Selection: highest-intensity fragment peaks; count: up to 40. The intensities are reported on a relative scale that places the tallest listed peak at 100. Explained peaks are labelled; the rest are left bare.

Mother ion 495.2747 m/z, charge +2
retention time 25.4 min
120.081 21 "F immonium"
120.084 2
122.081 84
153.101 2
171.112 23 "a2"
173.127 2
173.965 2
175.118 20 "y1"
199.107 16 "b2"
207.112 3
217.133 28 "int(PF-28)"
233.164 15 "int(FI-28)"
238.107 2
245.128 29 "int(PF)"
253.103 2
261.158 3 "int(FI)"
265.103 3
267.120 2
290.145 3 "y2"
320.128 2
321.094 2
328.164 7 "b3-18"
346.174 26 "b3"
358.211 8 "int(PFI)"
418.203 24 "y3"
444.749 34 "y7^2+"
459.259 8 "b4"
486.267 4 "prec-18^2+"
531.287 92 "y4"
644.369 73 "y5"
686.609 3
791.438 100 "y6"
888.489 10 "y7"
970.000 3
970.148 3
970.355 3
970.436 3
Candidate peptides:
#1 TPFILQDR: high
Theoretical neutral mass: 988.5342 Da; Explained intensity: 81%; Backbone bonds with an ion: 7 of 7; Organism: Spironucleus salmonicida; Order not fixed by the main ion series: none

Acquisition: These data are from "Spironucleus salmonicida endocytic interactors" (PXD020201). The sample originates from Spironucleus salmonicida. Sample conditions: extract: native anti-HA co-immunoprecipitation eluate. Digestion was done with trypsin. The spectra were recorded on Orbitrap Fusion Lumos.